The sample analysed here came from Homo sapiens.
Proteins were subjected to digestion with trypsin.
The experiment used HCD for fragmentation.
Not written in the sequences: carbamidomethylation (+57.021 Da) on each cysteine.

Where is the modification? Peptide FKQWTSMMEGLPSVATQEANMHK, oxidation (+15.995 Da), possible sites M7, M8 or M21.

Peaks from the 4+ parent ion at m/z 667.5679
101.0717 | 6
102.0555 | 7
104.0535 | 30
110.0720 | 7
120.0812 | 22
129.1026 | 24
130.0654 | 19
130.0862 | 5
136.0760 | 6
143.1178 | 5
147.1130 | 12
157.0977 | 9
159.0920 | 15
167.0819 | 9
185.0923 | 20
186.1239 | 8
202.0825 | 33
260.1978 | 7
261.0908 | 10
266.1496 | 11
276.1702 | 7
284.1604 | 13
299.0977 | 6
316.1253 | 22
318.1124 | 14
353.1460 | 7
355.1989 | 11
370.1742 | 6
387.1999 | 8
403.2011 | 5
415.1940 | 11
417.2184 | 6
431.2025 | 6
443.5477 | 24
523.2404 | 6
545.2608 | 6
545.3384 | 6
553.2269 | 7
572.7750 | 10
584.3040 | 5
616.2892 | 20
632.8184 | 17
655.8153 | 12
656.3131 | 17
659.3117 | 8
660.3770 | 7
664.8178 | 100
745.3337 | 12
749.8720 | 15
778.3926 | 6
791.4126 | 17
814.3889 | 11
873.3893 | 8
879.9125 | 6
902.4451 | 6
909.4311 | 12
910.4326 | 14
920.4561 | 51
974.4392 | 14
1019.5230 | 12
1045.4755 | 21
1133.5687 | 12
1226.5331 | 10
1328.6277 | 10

So it is M21: FKQWTSMMEGLPSVATQEANM[Oxidation]HK. Take y12 3+ at 443.5477, y12 2+ at 664.8178 and y9 at 1045.4755: this evidence fits M21 and not M8. Judged by y12 3+ at 443.5477, y12 2+ at 664.8178 and y9 at 1045.4755, the fit is to M21 and not to M7.

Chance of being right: 99%
Peak identities: 101.0717 -> Imm-Q; 102.0555 -> Imm-E; 104.0535 -> Imm-M; 110.0720 -> Imm-H; 120.0812 -> Imm-F; 129.1026 -> y1-H2O; 130.0862 -> y1-NH3; 147.1130 -> y1; 157.0977 -> int PS-CO; 159.0920 -> Imm-W; 167.0819 -> int PS-H2O; 185.0923 -> int PS; 261.0908 -> int ME; 266.1496 -> int PSV-H2O; 276.1702 -> b2; 284.1604 -> int PSV; 318.1124 -> int MEG; 355.1989 -> int GLPS; 387.1999 -> b3-NH3; 443.5477 -> y12 3+; 523.2404 -> y9 2+; 572.7750 -> y10 2+; 584.3040 -> int PSVATQ; 616.2892 -> y5; 632.8184 -> y12-CH4SO 2+; 655.8153 -> y12-H2O 2+; 656.3131 -> y12-H2O 2+ isotope; 664.8178 -> y12 2+; 745.3337 -> y6; 749.8720 -> y14 2+; 778.3926 -> b6; 814.3889 -> y15 2+; 873.3893 -> y7; 879.9125 -> y16 2+; 909.4311 -> b7; 910.4326 -> b7 isotope; 974.4392 -> y8; 1045.4755 -> y9; 1226.5331 -> b10; 1328.6277 -> y12